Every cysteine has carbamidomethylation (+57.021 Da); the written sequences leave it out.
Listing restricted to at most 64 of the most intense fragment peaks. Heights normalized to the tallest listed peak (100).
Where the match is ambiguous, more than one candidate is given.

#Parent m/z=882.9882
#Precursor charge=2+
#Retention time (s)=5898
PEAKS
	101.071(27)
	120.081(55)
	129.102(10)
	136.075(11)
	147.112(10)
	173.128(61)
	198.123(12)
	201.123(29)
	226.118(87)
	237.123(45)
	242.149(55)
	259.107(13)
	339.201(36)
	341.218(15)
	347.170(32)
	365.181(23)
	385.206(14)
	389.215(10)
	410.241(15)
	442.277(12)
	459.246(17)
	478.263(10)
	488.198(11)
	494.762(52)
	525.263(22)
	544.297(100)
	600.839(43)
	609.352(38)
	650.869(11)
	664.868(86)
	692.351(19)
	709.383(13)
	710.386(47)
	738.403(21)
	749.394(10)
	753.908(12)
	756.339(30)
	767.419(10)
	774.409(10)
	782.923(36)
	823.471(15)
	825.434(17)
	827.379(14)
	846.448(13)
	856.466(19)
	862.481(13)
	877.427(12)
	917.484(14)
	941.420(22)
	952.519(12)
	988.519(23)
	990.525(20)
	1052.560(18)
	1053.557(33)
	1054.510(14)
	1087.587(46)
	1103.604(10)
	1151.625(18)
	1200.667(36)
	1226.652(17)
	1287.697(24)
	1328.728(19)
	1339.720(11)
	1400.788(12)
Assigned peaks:
| m/z | ion |
|---|---|
| 237.123 | y2 +FA |
| 365.181 | y3 +Q |
| 478.263 | y4 +L |
| 856.466 | y8 |
| 1226.652 | y12 |
| 1339.720 | y13 +L |
| 782.923 | y15++ +PQ |
| 201.123 | b2 +TV |
| 1287.697 | b13 |
| 1400.788 | b14 +L |
| 347.170 | y3-H2O |
| 952.519 | y9-NH3 |
| 774.409 | y15-NH3++ |
| 173.128 | a2 |
| 242.149 | int(AAV) |
| 339.201 | int(PQL) |
| 341.218 | int(VLQ) |
| 389.215 | int(LQF) |
| 410.241 | int(PQLA) |
| 525.263 | int(PQLAD) |
| 101.071 | Q immonium |
| 120.081 | F immonium |
Match: TVPQLADAIHAAVLQFA - 90%
Elemental formula: C81H129N21O23
Precursor error: +2.7 ppm
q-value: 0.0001
Protein match: Aspartate aminotransferase (AXG93_3384s1440, A0A176WEN9)
Order not fixed by the main ion series: T1-V2, P3-Q4, A6-I9, H10-V13, F16-A17

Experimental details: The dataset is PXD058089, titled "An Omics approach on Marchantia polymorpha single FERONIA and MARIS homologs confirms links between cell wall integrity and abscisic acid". organism=Marchantia polymorpha. Protease: trypsin. Instrument: Q Exactive Plus; fragmentation: HCD.